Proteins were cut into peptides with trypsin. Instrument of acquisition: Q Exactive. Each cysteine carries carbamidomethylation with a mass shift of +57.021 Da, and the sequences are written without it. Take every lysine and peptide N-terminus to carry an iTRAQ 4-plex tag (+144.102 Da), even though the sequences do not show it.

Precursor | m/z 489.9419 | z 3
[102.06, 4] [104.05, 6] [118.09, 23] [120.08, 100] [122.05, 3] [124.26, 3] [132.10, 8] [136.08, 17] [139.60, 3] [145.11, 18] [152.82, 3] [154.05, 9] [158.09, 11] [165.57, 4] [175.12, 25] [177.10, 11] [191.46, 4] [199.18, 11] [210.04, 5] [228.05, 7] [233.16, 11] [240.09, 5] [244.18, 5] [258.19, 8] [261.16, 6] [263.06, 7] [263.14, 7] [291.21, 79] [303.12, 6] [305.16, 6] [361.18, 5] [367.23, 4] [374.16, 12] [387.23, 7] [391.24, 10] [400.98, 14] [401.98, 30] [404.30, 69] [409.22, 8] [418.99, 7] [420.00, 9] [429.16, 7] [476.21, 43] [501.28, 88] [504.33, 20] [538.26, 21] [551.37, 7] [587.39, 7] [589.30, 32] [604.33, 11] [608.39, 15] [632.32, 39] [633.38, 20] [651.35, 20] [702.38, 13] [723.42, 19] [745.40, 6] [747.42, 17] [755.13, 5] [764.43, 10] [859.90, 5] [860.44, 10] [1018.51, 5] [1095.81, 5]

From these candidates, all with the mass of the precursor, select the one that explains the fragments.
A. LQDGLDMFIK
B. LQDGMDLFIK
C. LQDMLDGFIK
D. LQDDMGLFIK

Pick C, LQDMLDGFIK.

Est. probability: 0.99
Assignments: [(104.05, "Imm-M"), (120.08, "Imm-F"), (145.11, "tag ion"), (233.16, "int(FI-28)"), (258.19, "b1"), (261.16, "int(FI)"), (291.21, "y1"), (404.30, "y2"), (501.28, "b3"), (551.37, "y3"), (604.33, "a4"), (608.39, "y4"), (632.32, "b4"), (723.42, "y5"), (745.40, "b5"), (860.44, "b6")]